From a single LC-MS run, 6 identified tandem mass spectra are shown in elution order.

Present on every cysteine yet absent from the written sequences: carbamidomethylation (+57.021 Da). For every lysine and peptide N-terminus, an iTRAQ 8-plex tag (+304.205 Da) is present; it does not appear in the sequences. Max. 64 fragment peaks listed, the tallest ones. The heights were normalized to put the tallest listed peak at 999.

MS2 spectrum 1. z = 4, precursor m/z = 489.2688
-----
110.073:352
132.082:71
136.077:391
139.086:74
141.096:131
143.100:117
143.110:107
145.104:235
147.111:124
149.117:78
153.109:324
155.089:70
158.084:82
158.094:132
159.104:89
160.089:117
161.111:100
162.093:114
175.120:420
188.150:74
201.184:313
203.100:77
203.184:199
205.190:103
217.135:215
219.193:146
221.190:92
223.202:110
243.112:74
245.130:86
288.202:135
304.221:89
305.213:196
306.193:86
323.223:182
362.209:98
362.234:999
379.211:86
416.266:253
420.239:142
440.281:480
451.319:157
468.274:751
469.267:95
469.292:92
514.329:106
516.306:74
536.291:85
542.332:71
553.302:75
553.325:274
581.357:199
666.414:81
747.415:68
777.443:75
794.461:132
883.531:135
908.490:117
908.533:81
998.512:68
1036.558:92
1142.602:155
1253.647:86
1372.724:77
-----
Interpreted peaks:
| m/z | ion |
|---|---|
| 175.120 | y_1 +R |
| 288.202 | y_2 +L |
| 416.266 | y_3 +Q |
| 553.325 | y_4 +H |
| 666.414 | y_5 +L |
| 794.461 | y_6 +Q |
| 908.490 | y_7 +N |
| 1036.558 | y_8 +Q |
| 362.234 | b_1 +G |
| 158.094 | y_1-NH3 |
| 536.291 | y_4-NH3 |
| 777.443 | y_6-NH3 |
| 542.332 | b_3-H2O |
| 1142.602 | b_8-H2O |
| 379.211 | internal QLH |
| 110.073 | Imm-H |
| 305.213 | whole tag |
Candidate sequences:
1. GPTPFNQNQLHQLR | 99%

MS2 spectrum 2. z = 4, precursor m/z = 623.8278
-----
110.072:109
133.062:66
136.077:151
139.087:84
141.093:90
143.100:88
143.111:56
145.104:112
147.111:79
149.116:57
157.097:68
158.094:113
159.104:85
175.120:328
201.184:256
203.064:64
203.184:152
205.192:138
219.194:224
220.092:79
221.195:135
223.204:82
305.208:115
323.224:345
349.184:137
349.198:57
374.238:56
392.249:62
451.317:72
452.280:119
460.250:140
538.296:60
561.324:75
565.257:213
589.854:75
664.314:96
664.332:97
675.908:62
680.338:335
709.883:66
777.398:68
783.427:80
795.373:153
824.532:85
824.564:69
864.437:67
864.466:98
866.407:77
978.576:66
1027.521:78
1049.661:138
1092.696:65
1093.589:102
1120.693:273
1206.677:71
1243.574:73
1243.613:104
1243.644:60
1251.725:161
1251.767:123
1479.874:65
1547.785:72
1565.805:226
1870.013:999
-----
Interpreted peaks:
| m/z | ion |
|---|---|
| 175.120 | y_1 +R |
| 460.250 | y_4 +AVD |
| 680.338 | y_6 +GY |
| 795.373 | y_7 +D |
| 866.407 | y_8 +A |
| 392.249 | b_1 +S |
| 824.532 | b_2 +K |
| 1049.661 | b_5 +PGA |
| 1120.693 | b_6 +A |
| 1251.725 | b_7 +M |
| 675.908 | b_8 2+ +V |
| 1479.874 | b_9 +E |
| 158.094 | y_1-NH3 |
| 1092.696 | a_6 |
| 136.077 | Imm-Y |
Candidate sequences:
1. SKPGAAMVEM[+15.9949]ADGYAVDR | 90%

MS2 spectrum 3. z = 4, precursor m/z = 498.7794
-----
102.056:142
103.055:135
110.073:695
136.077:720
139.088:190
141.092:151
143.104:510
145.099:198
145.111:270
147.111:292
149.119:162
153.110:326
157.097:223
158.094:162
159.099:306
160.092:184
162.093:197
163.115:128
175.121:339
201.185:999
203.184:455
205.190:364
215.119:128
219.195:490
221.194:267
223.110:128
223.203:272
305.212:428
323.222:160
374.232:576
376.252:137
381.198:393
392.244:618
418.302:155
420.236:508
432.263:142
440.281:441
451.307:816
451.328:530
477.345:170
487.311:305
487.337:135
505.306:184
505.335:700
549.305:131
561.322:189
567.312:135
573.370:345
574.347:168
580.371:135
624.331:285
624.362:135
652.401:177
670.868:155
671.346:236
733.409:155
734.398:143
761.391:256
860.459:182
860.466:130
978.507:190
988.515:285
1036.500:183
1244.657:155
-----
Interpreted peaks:
| m/z | ion |
|---|---|
| 420.236 | b_1 +D |
| 567.312 | b_2 +F |
| 624.331 | b_3 +G |
| 761.391 | b_4 +H |
| 381.198 | b_4 2+ |
| 860.459 | b_5 +V |
| 988.515 | b_6 +Q |
| 549.305 | b_2-H2O |
| 392.244 | a_1 |
| 110.073 | Imm-H |
| 136.077 | Imm-Y |
| 305.212 | whole tag |
Candidate sequences:
1. DFGHVQFVGSYK | 90%

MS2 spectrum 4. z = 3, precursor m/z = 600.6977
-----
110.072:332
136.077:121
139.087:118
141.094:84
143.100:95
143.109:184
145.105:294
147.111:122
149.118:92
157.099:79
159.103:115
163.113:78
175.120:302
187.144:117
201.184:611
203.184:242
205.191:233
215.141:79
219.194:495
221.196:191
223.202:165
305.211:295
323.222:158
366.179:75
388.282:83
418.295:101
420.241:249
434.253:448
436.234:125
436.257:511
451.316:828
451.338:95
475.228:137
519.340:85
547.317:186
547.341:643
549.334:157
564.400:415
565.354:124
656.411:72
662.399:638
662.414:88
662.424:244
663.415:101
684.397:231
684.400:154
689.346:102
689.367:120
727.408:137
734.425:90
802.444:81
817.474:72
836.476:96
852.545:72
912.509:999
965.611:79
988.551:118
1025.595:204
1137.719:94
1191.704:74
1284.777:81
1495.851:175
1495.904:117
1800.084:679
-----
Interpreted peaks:
| m/z | ion |
|---|---|
| 175.120 | y_1 +R |
| 734.425 | y_6 |
| 420.241 | b_1 +D |
| 852.545 | b_2 +K |
| 965.611 | b_3 +I |
| 1137.719 | b_5 +TA |
| 1284.777 | b_6 +F |
| 1800.084 | p |
| 305.211 | whole tag |
Candidate sequences:
1. DKITAFIVER | 90%

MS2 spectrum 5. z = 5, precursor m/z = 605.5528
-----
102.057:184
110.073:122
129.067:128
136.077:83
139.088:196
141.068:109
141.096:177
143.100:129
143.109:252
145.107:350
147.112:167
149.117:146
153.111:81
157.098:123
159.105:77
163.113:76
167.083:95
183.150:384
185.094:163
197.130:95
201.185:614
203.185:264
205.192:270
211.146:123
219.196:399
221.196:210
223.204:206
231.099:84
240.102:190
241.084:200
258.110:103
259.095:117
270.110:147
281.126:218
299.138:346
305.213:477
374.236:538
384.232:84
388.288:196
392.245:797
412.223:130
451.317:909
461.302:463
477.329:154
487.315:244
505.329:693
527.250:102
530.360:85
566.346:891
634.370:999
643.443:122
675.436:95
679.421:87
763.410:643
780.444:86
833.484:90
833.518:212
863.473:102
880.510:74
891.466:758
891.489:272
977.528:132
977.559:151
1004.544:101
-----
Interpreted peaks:
| m/z | ion |
|---|---|
| 451.317 | y_1 +K |
| 566.346 | y_2 +D |
| 679.421 | y_3 +I |
| 880.510 | y_5 +SN |
| 977.559 | y_6 +P |
| 392.245 | b_1 +S |
| 505.329 | b_2 +I |
| 634.370 | b_3 +E |
| 763.410 | b_4 +E |
| 891.466 | b_5 +Q |
| 1004.544 | b_6 +L |
| 863.473 | y_5-NH3 |
| 487.315 | b_2-H2O |
| 477.329 | a_2 |
| 157.098 | internal PS-CO |
| 167.083 | internal PS-H2O |
| 183.150 | internal PI-CO |
| 185.094 | internal PS |
| 211.146 | internal PI |
| 231.099 | internal TE |
| 258.110 | internal EQ |
| 530.360 | internal KP |
| 643.443 | internal IKP |
| 675.436 | internal EIK |
| 305.213 | whole tag |
Candidate sequences:
1. SIEEQLGTEIKPIPSNIDK | 99%

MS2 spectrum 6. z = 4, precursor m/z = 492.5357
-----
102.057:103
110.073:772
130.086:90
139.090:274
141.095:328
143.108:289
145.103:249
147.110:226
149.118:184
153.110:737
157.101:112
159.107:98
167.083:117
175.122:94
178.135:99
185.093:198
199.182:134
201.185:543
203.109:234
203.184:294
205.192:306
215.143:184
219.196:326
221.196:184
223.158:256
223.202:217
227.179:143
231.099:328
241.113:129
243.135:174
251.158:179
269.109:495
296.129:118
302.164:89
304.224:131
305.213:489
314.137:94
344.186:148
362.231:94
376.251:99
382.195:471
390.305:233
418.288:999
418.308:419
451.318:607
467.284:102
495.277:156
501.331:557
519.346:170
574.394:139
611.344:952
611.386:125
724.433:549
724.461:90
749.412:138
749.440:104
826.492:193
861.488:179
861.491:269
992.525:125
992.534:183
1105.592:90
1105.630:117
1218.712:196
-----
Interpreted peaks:
| m/z | ion |
|---|---|
| 451.318 | y_1 +K |
| 611.344 | y_2 +C |
| 724.433 | y_3 +I |
| 861.491 | y_4 +H |
| 992.534 | y_5 +M |
| 1105.630 | y_6 +I |
| 1218.712 | y_7 +L |
| 519.346 | b_2 +LT |
| 749.440 | b_4 +TE |
| 501.331 | b_2-H2O |
| 390.305 | a_1 |
| 495.277 | internal LIMH |
| 110.073 | Imm-H |
| 305.213 | whole tag |
Candidate sequences:
1. LTTELIMHICK | 99%

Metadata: Species: Felis catus. Proteins were subjected to digestion with trypsin. Instrument: TripleTOF 5600.